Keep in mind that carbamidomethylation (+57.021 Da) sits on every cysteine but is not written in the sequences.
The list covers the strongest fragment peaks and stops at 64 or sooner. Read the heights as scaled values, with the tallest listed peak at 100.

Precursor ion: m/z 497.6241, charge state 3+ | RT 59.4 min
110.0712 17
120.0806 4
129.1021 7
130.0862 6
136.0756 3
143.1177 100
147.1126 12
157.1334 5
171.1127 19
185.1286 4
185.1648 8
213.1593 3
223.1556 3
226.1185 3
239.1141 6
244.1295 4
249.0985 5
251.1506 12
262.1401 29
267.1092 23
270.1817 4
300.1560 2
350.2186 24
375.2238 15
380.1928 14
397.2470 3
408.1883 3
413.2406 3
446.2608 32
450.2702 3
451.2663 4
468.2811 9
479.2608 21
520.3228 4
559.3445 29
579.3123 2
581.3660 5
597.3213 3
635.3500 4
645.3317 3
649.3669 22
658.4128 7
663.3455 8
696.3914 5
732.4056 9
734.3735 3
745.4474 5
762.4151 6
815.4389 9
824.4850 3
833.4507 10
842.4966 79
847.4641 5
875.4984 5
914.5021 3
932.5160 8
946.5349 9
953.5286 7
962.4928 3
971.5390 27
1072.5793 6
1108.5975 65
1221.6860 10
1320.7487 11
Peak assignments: {"110.0712": "imm. H", "129.1021": "y1-H2O", "130.0862": "y1-NH3", "143.1177": "a2", "147.1126": "y1", "157.1334": "internal LA-CO", "171.1127": "b2", "185.1286": "internal LA", "185.1648": "internal IV-CO", "213.1593": "internal IV", "223.1556": "internal LH-CO", "239.1141": "internal HE-CO", "244.1295": "y2-H2O", "249.0985": "internal HE-H2O", "251.1506": "internal LH", "262.1401": "y2", "267.1092": "internal HE", "270.1817": "b3", "300.1560": "internal AID", "350.2186": "internal VLH", "375.2238": "y3", "380.1928": "internal LHE", "397.2470": "internal PSVL", "413.2406": "y8-NH3++", "446.2608": "y4", "468.2811": "internal PSVLA", "479.2608": "internal VLHE", "520.3228": "b5", "559.3445": "y5", "581.3660": "internal PSVLAI", "649.3669": "b6", "658.4128": "y6", "745.4474": "y7", "815.4389": "b8-H2O", "824.4850": "y8-H2O", "833.4507": "b8", "842.4966": "y8", "914.5021": "b9-H2O", "932.5160": "b9", "953.5286": "y9-H2O", "971.5390": "y9", "1108.5975": "y10", "1221.6860": "y11", "1320.7487": "y12"}
Rank 1: GIVLHEPSVLAIDK 0.99
Modifications: none; Calculated monoisotopic mass: 1489.8504 Da; Precursor error: +0.0 ppm; Share of listed intensity explained: 88%; Neutral mass: 1489.850 Da; Order not shown by the fragments: G1-I2

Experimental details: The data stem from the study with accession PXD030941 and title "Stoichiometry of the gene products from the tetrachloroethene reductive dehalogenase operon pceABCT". The peptides result from digestion with trypsin. Instrument: Orbitrap Exploris 480.